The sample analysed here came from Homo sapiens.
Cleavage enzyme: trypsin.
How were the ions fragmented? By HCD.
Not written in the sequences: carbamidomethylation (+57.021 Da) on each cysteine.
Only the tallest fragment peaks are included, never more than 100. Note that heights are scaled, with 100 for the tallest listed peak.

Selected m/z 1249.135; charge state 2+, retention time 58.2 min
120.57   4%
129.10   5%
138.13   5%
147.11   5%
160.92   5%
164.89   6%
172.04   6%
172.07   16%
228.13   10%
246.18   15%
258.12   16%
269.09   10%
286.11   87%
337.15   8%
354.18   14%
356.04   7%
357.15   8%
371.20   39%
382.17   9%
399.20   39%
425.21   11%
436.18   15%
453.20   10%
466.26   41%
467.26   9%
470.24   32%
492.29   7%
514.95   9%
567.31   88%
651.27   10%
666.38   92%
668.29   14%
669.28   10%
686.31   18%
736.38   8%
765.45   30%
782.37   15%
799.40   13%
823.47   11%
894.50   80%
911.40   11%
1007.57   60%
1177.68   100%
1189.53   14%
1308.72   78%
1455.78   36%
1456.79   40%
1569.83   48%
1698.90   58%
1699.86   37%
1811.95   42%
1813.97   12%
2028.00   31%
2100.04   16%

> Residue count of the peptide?
Length: 23 residues.

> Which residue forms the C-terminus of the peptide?
Lysine, i.e. K.

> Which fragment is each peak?
m/z 147.11: y1
m/z 246.18: y2
m/z 466.26: y4
m/z 567.31: y5
m/z 666.38: y6
m/z 765.45: y7
m/z 894.50: y8
m/z 1007.57: y9
m/z 1177.68: y11
m/z 1308.72: y12
m/z 1455.78: y13
m/z 1569.83: y14
m/z 1698.90: y15
m/z 1811.95: y16
m/z 2028.00: y18
m/z 172.07: b2
m/z 286.11: b3
m/z 399.20: b4
m/z 470.24: b5
m/z 686.31: b7
m/z 799.40: b8
m/z 1189.53: b11
m/z 129.10: y1-18
m/z 269.09: b3-17
m/z 382.17: b4-17
m/z 453.20: b5-17
m/z 668.29: b7-18
m/z 669.28: b7-17
m/z 782.37: b8-17
m/z 911.40: b9-17
m/z 258.12: a3
m/z 371.20: a4
m/z 228.13: int NI
m/z 1456.79: y13 M+1

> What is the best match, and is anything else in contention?
GNNIASELENFMGLIEVVTGYVK, 0.99

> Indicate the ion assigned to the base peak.
The m/z 1177.68 peak is y11, meaning the last 11 residues (GLIEVVTGYVK), charge 1+.

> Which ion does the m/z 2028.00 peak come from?
m/z 2028.00, ion y18, the last 18 residues (SELENFMGLIEVVTGYVK), charge 1+.

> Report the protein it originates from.
Insulin-like growth factor 1 receptor (IGF1R, P08069), residues 367 to 389.